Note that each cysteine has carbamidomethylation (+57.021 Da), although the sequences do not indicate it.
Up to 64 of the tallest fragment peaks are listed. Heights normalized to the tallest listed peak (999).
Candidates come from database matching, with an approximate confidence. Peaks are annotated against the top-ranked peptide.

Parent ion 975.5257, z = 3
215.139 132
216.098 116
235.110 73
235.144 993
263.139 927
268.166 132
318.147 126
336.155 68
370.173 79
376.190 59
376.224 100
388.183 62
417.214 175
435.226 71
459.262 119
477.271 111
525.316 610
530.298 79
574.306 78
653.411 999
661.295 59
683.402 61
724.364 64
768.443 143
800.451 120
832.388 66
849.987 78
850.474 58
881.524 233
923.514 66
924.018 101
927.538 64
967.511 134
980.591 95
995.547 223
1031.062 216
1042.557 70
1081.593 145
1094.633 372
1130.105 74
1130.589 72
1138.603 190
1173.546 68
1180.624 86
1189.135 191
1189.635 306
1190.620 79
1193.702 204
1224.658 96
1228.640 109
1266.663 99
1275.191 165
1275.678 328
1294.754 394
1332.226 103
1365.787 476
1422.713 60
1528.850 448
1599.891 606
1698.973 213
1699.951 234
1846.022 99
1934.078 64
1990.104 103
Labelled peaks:
y5	525.316
y6 +K	653.411
y7 +D	768.443
y8 +L	881.524
y9 +V	980.591
y10 +N	1094.633
y11 +V	1193.702
y12 +T	1294.754
y13 +A	1365.787
y13^2+	683.402
y14 +Y	1528.850
y15 +A	1599.891
y15^2+	800.451
y16 +V	1698.973
y16^2+	849.987
y17 +F	1846.022
y17^2+	923.514
y19 +GS	1990.104
y19^2+	995.547
y20^2+ +A	1031.062
y21^2+ +T	1081.593
y22^2+ +N	1138.603
y23^2+ +T	1189.135
y24^2+ +A	1224.658
y25^2+ +T	1275.191
b2 +YV	263.139
b3 +I	376.224
b4 +T	477.271
y22-NH3^2+	1130.105
y23-NH3^2+	1180.624
y25-NH3^2+	1266.663
b4-H2O	459.262
b5-H2O	530.298
a2	235.144
IT internal	215.139
TN internal	216.098
SF internal	235.110
YAT-H2O internal	318.147
YAT internal	336.155
TATN internal	388.183
YATV internal	435.226
y17^2+ M+1	924.018
y23^2+ M+1	1189.635
Plausible peptides: {"YVITATNTAGSFVAYATVNVLDKPGPVR": "99%"}
PTMs: none
Elemental formula: C133H210N34O40
Precursor error: +3.7 ppm
Matched intensity: 83%
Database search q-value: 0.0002
Observed mass: 2923.555 Da

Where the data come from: Sampled organism(s): Sus scrofa domesticus. The enzyme used for digestion was trypsin. Measured on Q Exactive HF (HCD).